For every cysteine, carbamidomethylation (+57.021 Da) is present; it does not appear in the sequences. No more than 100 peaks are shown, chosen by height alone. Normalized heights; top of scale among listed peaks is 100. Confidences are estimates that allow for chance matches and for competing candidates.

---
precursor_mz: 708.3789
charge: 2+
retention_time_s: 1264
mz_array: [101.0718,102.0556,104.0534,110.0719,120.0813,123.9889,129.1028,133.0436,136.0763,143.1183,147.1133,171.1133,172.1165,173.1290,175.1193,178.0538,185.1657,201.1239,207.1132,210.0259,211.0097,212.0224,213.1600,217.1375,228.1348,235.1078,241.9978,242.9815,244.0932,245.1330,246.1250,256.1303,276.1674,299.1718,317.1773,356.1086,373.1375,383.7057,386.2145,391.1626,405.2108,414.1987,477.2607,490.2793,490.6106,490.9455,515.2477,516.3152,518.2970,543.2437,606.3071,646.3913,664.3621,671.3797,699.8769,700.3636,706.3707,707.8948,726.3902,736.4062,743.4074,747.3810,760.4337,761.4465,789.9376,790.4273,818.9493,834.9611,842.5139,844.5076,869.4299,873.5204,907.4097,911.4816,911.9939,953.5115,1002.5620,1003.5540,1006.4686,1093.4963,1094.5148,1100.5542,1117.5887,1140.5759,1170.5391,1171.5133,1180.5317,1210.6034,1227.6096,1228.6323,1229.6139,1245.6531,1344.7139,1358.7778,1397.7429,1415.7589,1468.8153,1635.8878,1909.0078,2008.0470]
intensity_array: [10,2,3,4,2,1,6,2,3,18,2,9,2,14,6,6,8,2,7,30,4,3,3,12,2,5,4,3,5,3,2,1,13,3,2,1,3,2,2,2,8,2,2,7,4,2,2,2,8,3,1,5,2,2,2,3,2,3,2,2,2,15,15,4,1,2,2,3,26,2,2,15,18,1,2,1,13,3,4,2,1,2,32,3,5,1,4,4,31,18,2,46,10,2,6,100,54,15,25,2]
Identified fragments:
175.1193  y1
276.1674  y2
405.2108  y3
518.2970  y4
646.3913  y5
760.4337  y6
873.5204  y7
1002.5620  y8
1117.5887  y9
1245.6531  y10
1344.7139  y11
171.1133  b2
299.1718  b3
414.1987  b4
543.2437  b5
743.4074  y6-NH3
1100.5542  y9-NH3
1228.6323  y10-NH3
143.1183  a2
515.2477  a5
1415.7589  parent
373.1375  internal QDE
101.0718  imm(Q)
102.0556  imm(E)
172.1165  b2 isotope
Proposed peptide: AVQDEINKIETR, probability 0.99
Modifications: none
Molecular formula: C59H102N18O22
Share of listed intensity explained: 45%
Cleavages seen: 11 of 11
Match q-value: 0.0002
Protein: Actin bundling protein (ACA1_325510, L8H8Y9)
Residues: 131-142
Residues whose order the peaks leave open: none

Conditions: This sample is of Acanthamoeba castellanii str. Neff origin. The sample: strain: Neff; material: purified mature cyst walls. Proteolysis was carried out with trypsin.